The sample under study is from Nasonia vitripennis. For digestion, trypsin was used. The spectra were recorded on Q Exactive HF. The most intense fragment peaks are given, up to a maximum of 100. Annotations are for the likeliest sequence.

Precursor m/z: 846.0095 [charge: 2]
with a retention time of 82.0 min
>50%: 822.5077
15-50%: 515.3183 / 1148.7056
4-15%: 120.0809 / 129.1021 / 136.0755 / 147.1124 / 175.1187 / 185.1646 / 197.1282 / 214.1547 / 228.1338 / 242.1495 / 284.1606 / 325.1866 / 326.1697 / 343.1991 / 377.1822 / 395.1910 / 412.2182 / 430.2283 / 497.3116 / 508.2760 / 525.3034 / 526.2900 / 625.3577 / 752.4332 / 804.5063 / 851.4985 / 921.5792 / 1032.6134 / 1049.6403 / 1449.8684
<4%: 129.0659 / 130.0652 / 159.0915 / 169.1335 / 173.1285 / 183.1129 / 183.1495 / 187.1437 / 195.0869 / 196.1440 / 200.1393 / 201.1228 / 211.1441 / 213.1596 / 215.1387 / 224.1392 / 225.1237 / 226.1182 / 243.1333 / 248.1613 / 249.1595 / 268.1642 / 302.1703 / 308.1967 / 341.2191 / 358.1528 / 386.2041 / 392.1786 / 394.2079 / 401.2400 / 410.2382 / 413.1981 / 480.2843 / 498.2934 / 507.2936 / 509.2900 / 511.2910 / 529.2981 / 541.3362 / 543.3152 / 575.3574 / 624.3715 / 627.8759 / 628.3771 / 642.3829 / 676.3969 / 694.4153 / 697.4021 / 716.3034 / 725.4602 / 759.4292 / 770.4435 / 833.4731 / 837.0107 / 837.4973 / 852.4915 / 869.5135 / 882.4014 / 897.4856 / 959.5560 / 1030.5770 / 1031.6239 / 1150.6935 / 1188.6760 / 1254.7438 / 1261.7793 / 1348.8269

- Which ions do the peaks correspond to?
  147.1124,y1 +K
248.1613,y2 +T
515.3183,y5 +PGL
725.4602,y7 +PL
822.5077,y8 +P
921.5792,y9 +V
1049.6403,y10 +Q
1148.7056,y11 +V
1261.7793,y12 +I
1348.8269,y13 +S
1449.8684,y14 +T
242.1495,b2 +QI
343.1991,b3 +T
430.2283,b4 +S
543.3152,b5 +I
642.3829,b6 +V
770.4435,b7 +Q
869.5135,b8 +V
129.1021,y1-H2O
401.2400,y4-NH3
497.3116,y5-H2O
498.2934,y5-NH3
804.5063,y8-H2O
1031.6239,y10-H2O
1032.6134,y10-NH3
224.1392,b2-H2O
225.1237,b2-NH3
325.1866,b3-H2O
326.1697,b3-NH3
412.2182,b4-H2O
413.1981,b4-NH3
525.3034,b5-H2O
526.2900,b5-NH3
624.3715,b6-H2O
625.3577,b6-NH3
752.4332,b7-H2O
851.4985,b8-H2O
852.4915,b8-NH3
214.1547,a2
837.0107,precursor-H2O++
837.4973,precursor-NH3++
169.1335,int(VP-CO)
173.1285,int(SI-CO)
183.1129,int(SI-H2O)
183.1495,int(PL-CO)
185.1646,int(IV-CO)
187.1437,int(IT-CO)
197.1282,int(VP)
200.1393,int(VQ-CO)
201.1228,int(SI)
211.1441,int(PL)
213.1596,int(IV)
215.1387,int(IT)
228.1338,int(VQ)
268.1642,int(LPG)
284.1606,int(ITS-H2O)
302.1703,int(ITS)
308.1967,int(PPL)
341.2191,int(IVQ)
575.3574,int(PPLPGL)

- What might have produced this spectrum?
  QITSIVQVPPLPGLTK - 99%

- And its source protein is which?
  CRAL-TRIO domain-containing protein (100122839, A0A7M7G9B5), residues 95 to 110.

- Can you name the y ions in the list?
  y1, y2, y5, y7, y8, y9, y10, y11, y12, y13 and y14.

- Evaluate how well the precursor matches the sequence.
  Theoretical m/z = 846.0087, thus error = +0.9 ppm.

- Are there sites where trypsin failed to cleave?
  Zero.